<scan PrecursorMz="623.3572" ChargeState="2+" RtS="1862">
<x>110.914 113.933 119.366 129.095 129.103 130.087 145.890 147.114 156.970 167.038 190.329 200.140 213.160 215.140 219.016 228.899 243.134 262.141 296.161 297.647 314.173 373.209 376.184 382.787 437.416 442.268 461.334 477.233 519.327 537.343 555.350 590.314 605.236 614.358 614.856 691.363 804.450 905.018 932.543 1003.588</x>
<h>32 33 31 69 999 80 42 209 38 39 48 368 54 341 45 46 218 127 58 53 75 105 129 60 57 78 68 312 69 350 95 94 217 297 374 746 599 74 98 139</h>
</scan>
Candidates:
- KANKITITNDK: 0.90
Precursor mass error: -7.2 ppm | Cleavages seen: 9 of 10
Peaks accounted for: 147.11 = y1 | 262.14 = y2 | 376.18 = y3 | 477.23 = y4 | 590.31 = y5 | 691.36 = y6 | 804.45 = y7 | 932.54 = y8 | 200.14 = b2 | 129.10 = y1-H2O | 130.09 = y1-NH3 | 614.36 = precursor-H2O^2 | 614.86 = precursor-NH3^2 | 215.14 = internal IT

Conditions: Sample species: Homo sapiens. Fragmentation was done with HCD.